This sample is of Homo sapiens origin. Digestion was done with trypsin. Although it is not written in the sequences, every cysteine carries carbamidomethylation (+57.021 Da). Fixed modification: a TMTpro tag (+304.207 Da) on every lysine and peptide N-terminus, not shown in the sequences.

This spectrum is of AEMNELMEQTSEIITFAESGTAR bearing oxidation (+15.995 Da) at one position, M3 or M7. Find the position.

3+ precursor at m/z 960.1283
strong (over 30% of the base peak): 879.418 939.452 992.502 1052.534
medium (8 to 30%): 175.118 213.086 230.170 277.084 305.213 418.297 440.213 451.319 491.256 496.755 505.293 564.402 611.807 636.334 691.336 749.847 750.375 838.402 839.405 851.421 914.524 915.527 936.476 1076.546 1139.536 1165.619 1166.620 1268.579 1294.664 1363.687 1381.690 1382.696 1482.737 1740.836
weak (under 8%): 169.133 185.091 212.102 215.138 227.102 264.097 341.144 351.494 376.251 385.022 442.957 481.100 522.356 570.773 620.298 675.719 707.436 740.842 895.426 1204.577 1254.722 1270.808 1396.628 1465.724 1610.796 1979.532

What is seen for b3 at 636.334, b4 at 750.375 and b5 at 879.418 fits M7 and does not fit M3. The site of modification is M7; the peptide is AEMNELM[+15.9949]EQTSEIITFAESGTAR.

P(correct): 0.99
Peak assignments: y1 175.118 | y5 491.256 | y6 620.298 | y7 691.336 | y8 838.402 | y9 939.452 | y10 1052.534 | y11 1165.619 | y12 1294.664 | y13 1381.690 | y14 1482.737 | y15 1610.796 | b1 376.251 | b2 505.293 | b3 636.334 | b4 750.375 | b5 879.418 | b6 992.502 | b7 1139.536 | b8 1268.579 | b9 1396.628 | y13-H2O 1363.687 | y14-NH3 1465.724 | b8-CH4SO 1204.577 | a5 851.421 | int. IT 215.138 | int. M[+15.9949]E 277.084 | tag ion 305.213 | y11 13C 1166.620 | y13 13C 1382.696